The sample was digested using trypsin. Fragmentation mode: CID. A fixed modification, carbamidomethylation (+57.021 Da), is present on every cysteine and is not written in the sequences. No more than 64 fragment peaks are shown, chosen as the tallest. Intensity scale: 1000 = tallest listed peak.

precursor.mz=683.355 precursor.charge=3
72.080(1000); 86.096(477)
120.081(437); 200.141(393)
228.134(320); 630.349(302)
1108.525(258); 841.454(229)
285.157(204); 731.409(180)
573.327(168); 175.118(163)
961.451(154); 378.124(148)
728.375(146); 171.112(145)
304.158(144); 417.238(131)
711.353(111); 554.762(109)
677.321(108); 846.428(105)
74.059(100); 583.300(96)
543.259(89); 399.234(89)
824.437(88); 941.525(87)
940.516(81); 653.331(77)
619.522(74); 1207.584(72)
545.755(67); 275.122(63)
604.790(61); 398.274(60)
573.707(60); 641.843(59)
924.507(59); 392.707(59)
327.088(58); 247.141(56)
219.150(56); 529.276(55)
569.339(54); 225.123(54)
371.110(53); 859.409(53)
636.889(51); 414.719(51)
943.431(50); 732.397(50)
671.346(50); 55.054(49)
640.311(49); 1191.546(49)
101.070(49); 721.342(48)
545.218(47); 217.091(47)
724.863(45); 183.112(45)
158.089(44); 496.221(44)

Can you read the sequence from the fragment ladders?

The neutral mass of the precursor (m/z 683.355, 3+) is 2047.043 Da.

y-ion series, C-terminus onward, starting at 19.018 (water plus a proton):
y1 175.118: +156.100 = R
y2 304.158: +129.040 = E
y3 417.238: +113.080 = L/I
y? 573.327: +156.089 = a gap (could be R, or G + V, in either order)
y? 630.349: +57.022 = G
y? 731.409: +101.060 = T
y? 846.428: +115.019 = D
y? 961.451: +115.023 = D
y? 1108.525: +147.074 = F
y? 1207.584: +99.059 = V
Remainder from the last y ion to MH+: 840.47 = an unread stretch

b series, N-terminal end first, starting from the mass of a proton (1.007):
b2 228.134: +227.127 = a gap (could be A + R, or L/I + N, or Q + V, in either order)
b3 285.157: +57.023 = G
b5 529.276: +244.119 = a gap (could be F + P, or L/I + M, in either order)
b7 671.346: +142.070 = possibly A + A
b8 728.375: +57.029 = G
b9 841.454: +113.079 = L/I
b10 940.516: +99.062 = V

Result: <227.127>G<244.119><142.070>GLVFDDTG<156.089>LER, incomplete where a mass is shown. L = Leu or Ile.

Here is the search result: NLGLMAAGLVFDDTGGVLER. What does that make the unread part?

227.127: NL, 227.127 by calculation
244.119: LM, 244.125 by calculation
142.070: AA, 142.074 by calculation
156.089: GV, 156.090 by calculation
The peptide's calculated mass is 2047.041 Da.

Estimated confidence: near certain
Interpreted peaks: 175.118 y1; 304.158 y2; 417.238 y3; 573.327 y5; 630.349 y6; 731.409 y7; 846.428 y8; 961.451 y9; 1108.525 y10; 554.762 y10++; 1207.584 y11; 724.863 y14++; 228.134 b2; 285.157 b3; 529.276 b5; 671.346 b7; 728.375 b8; 841.454 b9; 940.516 b10; 158.089 y1-NH3; 399.234 y3-H2O; 414.719 y8-H2O++; 943.431 y9-H2O; 545.755 y10-H2O++; 583.300 b6-NH3; 653.331 b7-H2O; 711.353 b8-NH3; 824.437 b9-NH3; 200.141 a2; 171.112 internal LG; 247.141 internal VF; 378.124 internal FDD; 72.080 imm V; 74.059 imm T; 86.096 imm L/I; 120.081 imm F; 941.525 b10 M+1